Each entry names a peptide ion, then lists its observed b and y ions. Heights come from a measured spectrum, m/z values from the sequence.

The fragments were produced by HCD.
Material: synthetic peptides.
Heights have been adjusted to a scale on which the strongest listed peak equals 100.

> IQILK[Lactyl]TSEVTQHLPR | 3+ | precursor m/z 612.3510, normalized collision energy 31
242.150, 100 b2
175.119, 82 y1
1167.612, 55 y10
584.309, 44 y10^2
684.367, 37 y11^2
797.452, 37 y13^2
740.910, 36 y12^2
385.256, 32 y3
751.421, 31 y6
355.234, 30 b3
1066.564, 23 y9
650.373, 17 y5
522.315, 16 y4
490.270, 12 y8^2
979.532, 11 y8
325.690, 10 y5^2
533.786, 10 y9^2
985.556, 8 b8
861.481, 7 y14^2
668.434, 1 b5
657.369, 1 b11^2

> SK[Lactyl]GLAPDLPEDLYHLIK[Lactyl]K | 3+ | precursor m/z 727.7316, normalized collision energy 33
1327.726, 100 y10
345.177, 68 b3
664.366, 44 y10^2
826.948, 42 y13^2
288.155, 36 b2
347.229, 30 y2
720.909, 22 y11^2
710.456, 18 y5
986.603, 12 y7
460.313, 12 y3
573.397, 11 y4
873.519, 11 y6
1101.630, 11 y8
862.467, 11 y14^2
458.261, 10 b4
1230.673, 8 y9
1652.889, 7 y13
529.298, 7 b5
147.113, 7 y1
1440.810, 6 y11
1555.837, 6 y12
947.520, 4 y16^2
371.193, 3 b7^2
778.422, 2 y12^2
741.378, 2 b7
551.319, 2 y8^2
355.732, 2 y5^2
854.462, 1 b8
1195.584, 1 b11
437.263, 1 y6^2
173.092, 1 b3^2

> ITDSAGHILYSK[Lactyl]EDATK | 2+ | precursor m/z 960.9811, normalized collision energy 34
1126.563, 100 y9
682.315, 88 b7
795.400, 66 b8
248.160, 62 y2
1013.479, 61 y8
1239.647, 57 y10
850.415, 55 y7
434.225, 36 y4
796.402, 35 y14^2
147.113, 32 y1
1433.727, 31 y12
319.198, 30 y3
908.484, 29 b9
1071.547, 26 b10
417.198, 22 b4
215.139, 22 b2
763.383, 21 y6
563.267, 20 y5
688.856, 18 y11^2
1376.706, 16 y11
904.439, 15 y16^2
1602.765, 14 b14
853.915, 12 y15^2
330.166, 11 b3
545.257, 10 b6
1158.579, 10 b11
1487.738, 10 b13
717.367, 8 y12^2
1358.695, 7 b12

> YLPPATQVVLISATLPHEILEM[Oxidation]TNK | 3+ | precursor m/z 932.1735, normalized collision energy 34
1227.604, 100 y10
181.605, 51 y3^2
277.155, 38 b2
147.113, 36 y1
261.156, 29 y2
993.492, 25 y8
1599.805, 22 y14
751.365, 21 y6
614.306, 20 y10^2
509.239, 19 y4
1130.551, 18 y9
864.450, 18 y7
362.203, 16 y3
1340.688, 12 y11
638.281, 10 y5

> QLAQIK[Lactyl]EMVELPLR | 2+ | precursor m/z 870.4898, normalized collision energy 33
1186.650, 100 y9
986.534, 93 y8
385.256, 75 y3
857.491, 58 y7
627.382, 41 y5
498.340, 39 y4
1299.734, 39 y10
313.187, 35 b3
175.119, 35 y1
726.451, 32 y6
783.434, 23 b13^2
557.302, 19 b9^2
242.150, 18 b2
288.203, 16 y2
714.400, 7 y11^2
554.330, 5 b5
593.829, 3 y9^2

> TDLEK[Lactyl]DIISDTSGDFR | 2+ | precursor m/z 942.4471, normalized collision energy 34
175.119, 100 y1
322.187, 74 y2
330.166, 38 b3
217.082, 29 b2
682.315, 23 y6
1225.570, 14 y11
774.352, 10 b6
1110.543, 9 y10
459.209, 5 b4

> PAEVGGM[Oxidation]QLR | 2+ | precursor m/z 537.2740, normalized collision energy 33
298.140, 100 b3
677.340, 89 y6
169.097, 87 b2
905.451, 57 y8
976.488, 56 y9
776.408, 51 y7
397.208, 17 b4
620.318, 15 y5
175.119, 13 y1
416.262, 6 y3
388.708, 4 y7^2
288.203, 3 y2
339.174, 3 y6^2
563.297, 3 y4
454.230, 2 b5
453.229, 1 y8^2

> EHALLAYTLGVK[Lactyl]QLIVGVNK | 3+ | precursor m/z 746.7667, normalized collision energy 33
261.156, 100 y2
417.246, 47 y4
516.314, 40 y5
147.113, 40 y1
635.351, 33 b6
360.224, 32 y3
226.119, 28 b4^2
1069.568, 23 b10
899.462, 20 b8
564.314, 18 b5
870.541, 18 y8
798.414, 16 b7
338.146, 14 b3

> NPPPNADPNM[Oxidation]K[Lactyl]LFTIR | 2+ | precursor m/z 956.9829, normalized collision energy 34
1207.650, 100 y9
175.119, 53 y1
851.435, 42 y14^2
309.156, 34 b3
212.103, 34 b2
389.251, 25 y3
604.329, 20 y9^2
1604.810, 17 y13
899.961, 16 y15^2
536.319, 15 y4
1701.863, 15 y14
1322.677, 15 y10
649.403, 15 y5
802.909, 12 y13^2
520.251, 10 b5
288.203, 9 y2
849.519, 9 y6

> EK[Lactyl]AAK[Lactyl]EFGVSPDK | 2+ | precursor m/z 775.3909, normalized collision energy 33
446.225, 100 y4
359.193, 80 y3
1220.616, 79 y11
878.425, 56 y8
330.166, 53 b2
1149.579, 50 y10
749.383, 45 y7
602.314, 42 y6
1078.542, 39 y9
401.203, 39 b3
147.113, 18 y1
262.140, 16 y2
472.240, 13 b4
545.293, 7 y5
539.774, 4 y9^2
672.356, 3 b5
710.870, 2 y12^2

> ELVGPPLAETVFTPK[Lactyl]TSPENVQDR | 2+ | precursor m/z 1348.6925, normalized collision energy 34
1342.660, 100 y11
175.119, 47 y1
1443.707, 44 y12
1590.776, 38 y13
857.411, 34 y7
1689.844, 16 y14
1045.491, 14 y9
1149.584, 14 y20^2